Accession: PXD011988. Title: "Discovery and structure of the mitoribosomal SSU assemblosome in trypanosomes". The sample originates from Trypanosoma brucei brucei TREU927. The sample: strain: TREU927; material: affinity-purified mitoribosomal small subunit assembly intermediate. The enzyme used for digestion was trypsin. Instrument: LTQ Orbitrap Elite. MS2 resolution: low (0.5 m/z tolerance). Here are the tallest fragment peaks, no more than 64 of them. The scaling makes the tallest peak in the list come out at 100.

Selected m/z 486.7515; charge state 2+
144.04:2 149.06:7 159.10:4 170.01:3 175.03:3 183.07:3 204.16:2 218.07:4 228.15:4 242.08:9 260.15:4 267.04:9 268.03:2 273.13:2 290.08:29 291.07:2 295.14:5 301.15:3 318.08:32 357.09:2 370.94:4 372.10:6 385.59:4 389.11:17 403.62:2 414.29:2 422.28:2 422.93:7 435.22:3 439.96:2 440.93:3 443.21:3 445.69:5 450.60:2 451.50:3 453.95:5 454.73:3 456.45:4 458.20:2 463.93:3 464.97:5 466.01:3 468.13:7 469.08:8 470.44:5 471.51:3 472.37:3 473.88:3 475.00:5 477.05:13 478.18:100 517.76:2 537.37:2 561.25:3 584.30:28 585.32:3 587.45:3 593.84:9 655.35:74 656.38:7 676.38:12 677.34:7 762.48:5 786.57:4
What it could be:
1. WMAPPSVGK (prob. 0.95)
Modified residues: none | Elemental formula: C45H69N11O11S | Theoretical neutral mass: 971.4899 Da | Bond coverage: 3 of 8 | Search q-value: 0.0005 | Measured neutral mass: 971.488 Da | Residues the ladder does not order: W1-M2, P4-V7, G8-K9
Assigned peaks:
144.04 2 none
149.06 7 none
159.10 4 none
170.01 3 none
175.03 3 none
183.07 3 none
204.16 2 y2
218.07 4 none
228.15 4 none
242.08 9 none
260.15 4 none
267.04 9 none
268.03 2 none
273.13 2 none
290.08 29 a2
291.07 2 none
295.14 5 none
301.15 3 none
318.08 32 b2
357.09 2 none
370.94 4 none
372.10 6 none
385.59 4 none
389.11 17 b3
403.62 2 none
414.29 2 none
422.28 2 none
422.93 7 none
435.22 3 none
439.96 2 none
440.93 3 none
443.21 3 none
445.69 5 none
450.60 2 none
451.50 3 none
453.95 5 none
454.73 3 none
456.45 4 none
458.20 2 none
463.93 3 none
464.97 5 none
466.01 3 none
468.13 7 b4-H2O
469.08 8 none
470.44 5 none
471.51 3 none
472.37 3 none
473.88 3 none
475.00 5 none
477.05 13 none
478.18 100 p-H2O++
517.76 2 none
537.37 2 none
561.25 3 none
584.30 28 y6
585.32 3 y6 13C
587.45 3 none
593.84 9 none
655.35 74 y7
656.38 7 y7 13C
676.38 12 none
677.34 7 none
762.48 5 none
786.57 4 none